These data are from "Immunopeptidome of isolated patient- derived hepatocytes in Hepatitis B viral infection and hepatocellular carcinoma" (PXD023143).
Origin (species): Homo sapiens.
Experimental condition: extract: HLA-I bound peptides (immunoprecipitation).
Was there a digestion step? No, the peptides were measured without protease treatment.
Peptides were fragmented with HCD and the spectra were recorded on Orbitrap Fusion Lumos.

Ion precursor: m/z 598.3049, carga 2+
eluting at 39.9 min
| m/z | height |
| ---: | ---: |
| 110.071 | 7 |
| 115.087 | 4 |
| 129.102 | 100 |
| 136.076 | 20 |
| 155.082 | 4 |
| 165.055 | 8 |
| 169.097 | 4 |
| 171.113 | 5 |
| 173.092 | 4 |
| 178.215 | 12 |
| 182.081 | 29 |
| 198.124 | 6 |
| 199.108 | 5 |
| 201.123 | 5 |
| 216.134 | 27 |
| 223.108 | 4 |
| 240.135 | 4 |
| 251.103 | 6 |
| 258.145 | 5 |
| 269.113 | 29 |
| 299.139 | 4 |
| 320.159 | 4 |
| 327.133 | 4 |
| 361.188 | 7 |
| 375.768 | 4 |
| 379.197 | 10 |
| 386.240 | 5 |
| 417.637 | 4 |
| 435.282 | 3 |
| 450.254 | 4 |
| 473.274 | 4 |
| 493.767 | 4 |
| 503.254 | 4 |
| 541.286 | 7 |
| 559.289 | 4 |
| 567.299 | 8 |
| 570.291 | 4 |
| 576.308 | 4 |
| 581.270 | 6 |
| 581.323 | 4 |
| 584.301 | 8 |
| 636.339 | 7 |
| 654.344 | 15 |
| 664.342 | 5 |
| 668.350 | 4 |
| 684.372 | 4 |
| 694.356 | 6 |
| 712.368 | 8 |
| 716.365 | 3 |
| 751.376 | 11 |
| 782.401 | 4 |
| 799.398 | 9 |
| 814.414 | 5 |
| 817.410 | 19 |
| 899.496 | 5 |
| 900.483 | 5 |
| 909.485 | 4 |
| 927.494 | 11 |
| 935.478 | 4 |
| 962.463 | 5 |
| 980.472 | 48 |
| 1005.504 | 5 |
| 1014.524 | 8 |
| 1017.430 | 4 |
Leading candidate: SKYYKGSLSY (99%)
Modified residues: none | Chemical formula: C56H82N12O17 | Calculated monoisotopic mass: 1194.5921 Da | Precursor error: +2.6 ppm | Matched intensity: 51% | Cleavages seen: 6 of 9 | Source protein: Cathepsin D (CTSD, P07339) | Species: Homo sapiens | Stretches of unproven order: S1-K2, K5-S7
Annotation: y(1) (182.081), y(2) (269.113), y(6) (654.344), y(7) (817.410), y(8) (980.472), b(2) (216.134), b(3) (379.197), b(7) (814.414), b(8) (927.494), b(9) (1014.524), y(2)-H2O (251.103), y(6)-H2O (636.339), y(7)-H2O (799.398), y(8)-H2O (962.463), b(2)-H2O (198.124), b(2)-NH3 (199.108), b(3)-H2O (361.188), b(8)-H2O (909.485), a(8) (899.496), int SL (201.123), int GSL-H2O (240.135), int GSL (258.145), int YY-CO (299.139), int YY (327.133), int KGSL (386.240), Imm-Y (136.076)